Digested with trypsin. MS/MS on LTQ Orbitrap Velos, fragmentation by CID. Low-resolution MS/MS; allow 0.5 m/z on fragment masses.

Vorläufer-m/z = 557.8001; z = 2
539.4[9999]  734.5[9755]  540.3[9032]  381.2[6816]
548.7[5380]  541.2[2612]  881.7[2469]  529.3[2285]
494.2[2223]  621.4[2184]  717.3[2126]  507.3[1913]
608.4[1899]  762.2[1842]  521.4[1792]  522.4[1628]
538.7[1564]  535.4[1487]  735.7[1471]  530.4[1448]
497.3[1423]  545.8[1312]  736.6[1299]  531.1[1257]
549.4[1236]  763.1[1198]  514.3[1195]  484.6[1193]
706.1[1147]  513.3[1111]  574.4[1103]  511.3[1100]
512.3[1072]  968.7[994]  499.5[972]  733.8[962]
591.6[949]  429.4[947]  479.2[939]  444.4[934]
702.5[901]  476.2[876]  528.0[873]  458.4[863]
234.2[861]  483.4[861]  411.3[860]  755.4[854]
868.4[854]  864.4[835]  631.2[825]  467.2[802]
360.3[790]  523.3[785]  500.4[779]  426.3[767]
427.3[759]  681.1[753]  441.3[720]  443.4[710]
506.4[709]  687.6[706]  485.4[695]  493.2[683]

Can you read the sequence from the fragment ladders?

The precursor is at m/z 557.8001, its charge is 2+, and its neutral mass is 1113.586 Da.

y ions in order from the C-terminus, measured from water plus a proton (19.018):
y2 234.2: +215.2 = possibly K/Q + S, or N + T (order not shown)
y3 381.2: +147.0 = F
y4 494.2: +113.0 = L/I
y5 608.4: +114.2 = N
y6 755.4: +147.0 = F
y7 868.4: +113.0 = L/I
MH+ - last y ion: 246.2 = possibly D + M, or F + V, or M(+15.99) + V (order not shown)

Stepping through the b ions from the N-terminus, beginning from a proton (1.007):
b(n) 360.3: +359.3 = a gap, not read here
b(n) 507.3: +147.0 = F
b(n) 621.4: +114.1 = N
b(n) 734.5: +113.1 = L/I
b(n) 881.7: +147.2 = F
b(n) 968.7: +87.0 = S
Subtract the last b ion from the whole peptide (MH+, less water): 127.9 = K/Q

What the steps support is [246.2]LFNLFS(K/Q); they leave the rest open. Leu and Ile weigh the same, so both are written L.

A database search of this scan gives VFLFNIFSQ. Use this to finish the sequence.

Gap 246.2 -> VF (246.137)
Whole peptide: calculated 1113.586 Da, measured 1113.586.

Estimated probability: 99%
Interpreted peaks: 234.2 y2, 381.2 y3, 494.2 y4, 608.4 y5, 755.4 y6, 868.4 y7, 360.3 b3, 507.3 b4, 621.4 b5, 734.5 b6, 881.7 b7, 968.7 b8, 548.7 p-H2O^2, 735.7 b6 M+1